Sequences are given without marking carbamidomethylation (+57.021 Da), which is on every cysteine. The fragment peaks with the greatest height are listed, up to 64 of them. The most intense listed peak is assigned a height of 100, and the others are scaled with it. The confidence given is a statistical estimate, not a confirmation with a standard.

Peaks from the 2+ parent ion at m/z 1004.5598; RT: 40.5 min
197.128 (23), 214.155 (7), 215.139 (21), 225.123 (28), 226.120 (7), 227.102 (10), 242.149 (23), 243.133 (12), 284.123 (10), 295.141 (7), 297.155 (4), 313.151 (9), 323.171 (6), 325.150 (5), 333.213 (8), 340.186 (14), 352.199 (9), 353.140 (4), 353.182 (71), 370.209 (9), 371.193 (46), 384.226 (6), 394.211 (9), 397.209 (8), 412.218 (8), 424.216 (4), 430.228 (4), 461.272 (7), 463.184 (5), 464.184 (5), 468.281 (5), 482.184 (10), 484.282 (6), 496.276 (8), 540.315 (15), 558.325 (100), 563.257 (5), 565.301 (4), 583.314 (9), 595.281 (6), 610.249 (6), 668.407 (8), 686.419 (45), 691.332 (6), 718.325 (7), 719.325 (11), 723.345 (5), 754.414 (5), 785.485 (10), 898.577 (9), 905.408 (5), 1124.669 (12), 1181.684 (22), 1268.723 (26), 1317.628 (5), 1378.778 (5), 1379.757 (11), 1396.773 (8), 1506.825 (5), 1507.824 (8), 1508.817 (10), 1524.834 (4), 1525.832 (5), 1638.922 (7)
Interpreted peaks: y(3)+ at 333.213, y(5)+ at 461.272, y(6)+ at 558.325, y(7)+ at 686.419, y(8)+ at 785.485, y(9)+ at 898.577, y(11)+ at 1124.669, y(12)+ at 1181.684, y(13)+ at 1268.723, y(14)+ at 1396.773, y(15)+ at 1524.834, b(2)+ at 243.133, b(3)+ at 371.193, b(4)+ at 484.282, y(6)-H2O+ at 540.315, y(7)-H2O+ at 668.407, y(14)-H2O+ at 1378.778, y(14)-NH3+ at 1379.757, y(15)-H2O+ at 1506.825, y(15)-NH3+ at 1507.824, y(15)-NH3++ at 754.414, b(2)-H2O+ at 225.123, b(3)-H2O+ at 353.182, a(2)+ at 215.139, int QL-CO at 214.155, int PGA at 226.120, int PE at 227.102, int QL at 242.149, int GPE at 284.123, int PGAS at 313.151, int PEL at 340.186, int QLQ at 370.209, int GPEL at 397.209, int PGASV at 412.218, y(15)-NH3+ M+1 at 1508.817, y(15)+ M+1 at 1525.832
Suggested sequence: E[+14.0157]VQLQQSGPELVKPGASVK
Match confidence: 0.90
Next best: none found
Formula: C88H150N24O29 | Calculated monoisotopic mass: 2007.1001 Da | Explained intensity: 76% | Measured neutral mass: 2007.105 Da | Stretches of unproven order: E1-V2, P9-E10, G15-A16, S17-K19

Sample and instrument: Peptides were generated by digestion with trypsin. Acquisition: HCD on Q Exactive.